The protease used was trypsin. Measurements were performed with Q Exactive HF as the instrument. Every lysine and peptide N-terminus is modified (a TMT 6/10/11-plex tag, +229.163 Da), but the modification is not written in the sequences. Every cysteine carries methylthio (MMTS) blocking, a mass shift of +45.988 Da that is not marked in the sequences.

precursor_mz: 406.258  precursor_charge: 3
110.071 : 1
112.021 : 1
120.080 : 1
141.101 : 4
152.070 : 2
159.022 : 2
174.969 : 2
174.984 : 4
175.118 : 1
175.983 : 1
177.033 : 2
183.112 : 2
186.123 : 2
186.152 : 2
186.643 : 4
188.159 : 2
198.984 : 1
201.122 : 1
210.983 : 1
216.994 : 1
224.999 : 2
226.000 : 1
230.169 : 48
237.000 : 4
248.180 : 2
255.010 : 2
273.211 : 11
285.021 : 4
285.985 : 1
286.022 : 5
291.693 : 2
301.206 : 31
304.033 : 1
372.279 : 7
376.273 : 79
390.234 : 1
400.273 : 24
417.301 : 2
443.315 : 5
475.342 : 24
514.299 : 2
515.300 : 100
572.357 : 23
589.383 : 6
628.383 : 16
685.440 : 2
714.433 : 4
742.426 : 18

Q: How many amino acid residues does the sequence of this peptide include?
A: It has 7 residues.

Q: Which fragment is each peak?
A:
ion	m/z
y_1+ +K	376.273
y_2+ +V	475.342
y_3+ +N	589.383
b_1+ +A	301.206
b_2+ +V	400.273
b_3+ +D	515.300
b_4+ +L	628.383
b_5+ +N	742.426
y_3-NH3+	572.357
y_4-NH3+	685.440
a_1+	273.211
a_2+	372.279
a_5+	714.433
whole tag	230.169

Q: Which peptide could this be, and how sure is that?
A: AVDLNVK
Match confidence: firm

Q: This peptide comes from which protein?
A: Mitochondrial intermediate peptidase (Mipep, A6H611, Mus musculus), residues 203 to 209; number of other genes with the same peptide: 1.

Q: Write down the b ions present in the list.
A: b1, b2, b3, b4 and b5.

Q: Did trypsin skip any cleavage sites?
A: Zero missed sites.

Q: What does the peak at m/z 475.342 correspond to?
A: Ion: y_2+. m/z: 475.342. Corresponds to the last 2 residues (VK), charge 1+.